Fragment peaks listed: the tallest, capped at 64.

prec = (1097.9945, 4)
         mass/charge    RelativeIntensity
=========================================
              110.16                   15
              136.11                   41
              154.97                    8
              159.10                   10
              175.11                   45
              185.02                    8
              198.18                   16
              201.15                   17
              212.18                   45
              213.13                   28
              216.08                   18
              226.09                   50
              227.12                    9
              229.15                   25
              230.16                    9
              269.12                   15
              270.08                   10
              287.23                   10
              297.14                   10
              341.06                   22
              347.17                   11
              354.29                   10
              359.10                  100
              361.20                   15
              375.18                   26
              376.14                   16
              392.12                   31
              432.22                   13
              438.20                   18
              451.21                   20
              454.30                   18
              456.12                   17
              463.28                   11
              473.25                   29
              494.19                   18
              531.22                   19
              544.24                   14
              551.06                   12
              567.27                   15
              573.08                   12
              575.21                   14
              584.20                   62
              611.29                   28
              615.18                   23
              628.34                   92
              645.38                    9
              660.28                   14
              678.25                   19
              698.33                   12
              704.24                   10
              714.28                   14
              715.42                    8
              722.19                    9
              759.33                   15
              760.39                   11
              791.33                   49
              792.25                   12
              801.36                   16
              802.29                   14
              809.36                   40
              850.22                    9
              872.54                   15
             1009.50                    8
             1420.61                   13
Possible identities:
  EDPNYYSYLEMDLQC(+57.02)RDPDIHAAAFGTC(+57.02)LAASVAAPGSGR (fairly high)
PTMs: carbamidomethylation on C15 and carbamidomethylation on C28 | Precursor error: -1.9 ppm | Order not shown by the fragments: E1-N4, Y5-A30, P36-G39
Peak labels:
y1: 175.11
y5: 473.25
y6: 544.24
y7: 615.18
y8: 714.28
y9: 801.36
y10: 872.54
b4: 456.12
y4-NH3: 359.10
b4-H2O: 438.20
imm H: 110.16
imm Y: 136.11
y8 isotope: 715.42

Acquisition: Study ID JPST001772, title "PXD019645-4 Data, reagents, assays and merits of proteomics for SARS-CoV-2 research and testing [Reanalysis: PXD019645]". Proteins were subjected to digestion with trypsin. Spectra from Orbitrap Fusion Lumos. Fragment m/z values are accurate only to about 0.5.